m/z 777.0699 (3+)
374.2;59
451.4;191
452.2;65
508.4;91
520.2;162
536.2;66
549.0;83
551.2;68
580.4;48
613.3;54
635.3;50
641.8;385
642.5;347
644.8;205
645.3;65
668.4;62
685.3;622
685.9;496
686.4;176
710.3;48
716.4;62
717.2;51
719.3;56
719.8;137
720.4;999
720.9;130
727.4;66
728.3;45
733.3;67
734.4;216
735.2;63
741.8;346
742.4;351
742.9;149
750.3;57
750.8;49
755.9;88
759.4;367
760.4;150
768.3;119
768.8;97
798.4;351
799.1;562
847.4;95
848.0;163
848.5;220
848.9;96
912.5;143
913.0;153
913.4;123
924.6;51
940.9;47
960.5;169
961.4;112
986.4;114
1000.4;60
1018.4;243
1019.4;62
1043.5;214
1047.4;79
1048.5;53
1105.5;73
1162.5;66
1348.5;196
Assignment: FDGGEEVLISGEFNDLRK[+304.2071]
Probability correct: 99%
Close rivals: none
Chemical formula: C97[13C]7H162N24[15N]2O34
Calculated mass: 2328.1922 Da
Explained intensity: 42%
Bond coverage: 10 of 17
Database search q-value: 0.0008
Protein: 2,4-dienoyl-CoA reductase [(3E)-enoyl-CoA-producing], mitochondrial (DECR1, Q16698)
Species: Homo sapiens
Neutral mass: 2328.188 Da
Residues whose order the peaks leave open: F1-E5, F13-D15, L16-R17
Explained peaks:
451.4	y1
452.2	y1 isotope
549.0	y6^2
613.3	y7^2
635.3	b6
641.8	y8^2
685.3	y9^2
716.4	b7-H2O
720.4	y3
734.4	b7
735.2	b7 isotope
742.4	y10^2
798.4	y11^2
847.4	b8
848.5	y12^2
913.0	y13^2
960.5	b9
961.4	b9 isotope
1047.4	b10
1048.5	b10 isotope

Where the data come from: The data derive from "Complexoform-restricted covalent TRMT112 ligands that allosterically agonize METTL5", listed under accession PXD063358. The sample originates from Homo sapiens. The sample: strain: Ramos; material: cells; extract: streptavidin enrichment of probe-labelled proteins (protein-directed ABPP); method: TMT multiplex, MS3, Orbitrap; multiplexed conditions: DMSO or competitors FWG-1A, FWG-1B, FWG-2A, FWG-2B (50 µM, 3 h) followed by alkyne probes FWG-3A, FWG-3B, FWG-4A, FWG-4B (10 µM, 1 h); fraction: 05. The sample was digested using trypsin. The data were collected using CID fragmentation. The fragment scans are low resolution (about ±0.5 m/z).